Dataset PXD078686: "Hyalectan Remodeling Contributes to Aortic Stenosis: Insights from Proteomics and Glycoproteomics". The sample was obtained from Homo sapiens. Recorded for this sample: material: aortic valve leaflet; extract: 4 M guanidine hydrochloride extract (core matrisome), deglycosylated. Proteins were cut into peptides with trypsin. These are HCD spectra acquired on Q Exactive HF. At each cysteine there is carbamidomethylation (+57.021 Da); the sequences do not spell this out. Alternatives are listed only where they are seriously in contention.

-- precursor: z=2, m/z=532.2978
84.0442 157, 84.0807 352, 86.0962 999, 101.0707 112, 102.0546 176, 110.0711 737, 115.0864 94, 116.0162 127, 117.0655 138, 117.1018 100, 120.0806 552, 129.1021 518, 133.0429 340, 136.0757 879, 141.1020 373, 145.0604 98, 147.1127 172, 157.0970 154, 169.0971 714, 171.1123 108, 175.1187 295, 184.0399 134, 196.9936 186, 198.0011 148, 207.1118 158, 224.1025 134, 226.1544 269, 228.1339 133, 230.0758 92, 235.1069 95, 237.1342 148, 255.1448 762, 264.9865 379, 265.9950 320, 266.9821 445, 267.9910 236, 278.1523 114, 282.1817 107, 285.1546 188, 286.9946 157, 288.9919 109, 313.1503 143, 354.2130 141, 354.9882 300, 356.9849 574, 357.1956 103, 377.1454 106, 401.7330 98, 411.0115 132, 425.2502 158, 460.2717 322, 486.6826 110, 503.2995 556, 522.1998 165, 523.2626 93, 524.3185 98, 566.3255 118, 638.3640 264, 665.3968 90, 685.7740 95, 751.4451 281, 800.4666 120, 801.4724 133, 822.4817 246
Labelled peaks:
m/z 255.1448: y2
m/z 354.2130: y3
m/z 425.2502: y4
m/z 524.3185: y5
m/z 638.3640: y6
m/z 751.4451: y7
m/z 822.4817: y8
m/z 460.2717: y9^2+
m/z 145.0604: b2
m/z 313.1503: b4
m/z 237.1342: y2-18
m/z 224.1025: b3-18
m/z 117.0655: a2
m/z 285.1546: a4
m/z 282.1817: internal PAI
m/z 566.3255: internal PAINVA
m/z 86.0962: Imm-L/I
m/z 110.0711: Imm-H
Proposed peptide: GSPAINVAVHV, probability 99%
Share of listed intensity explained: 32% | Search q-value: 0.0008 | Protein match: Transthyretin (TTR, P02766) | Protein positions: 42-52 | Specificity: one end was not made by the enzyme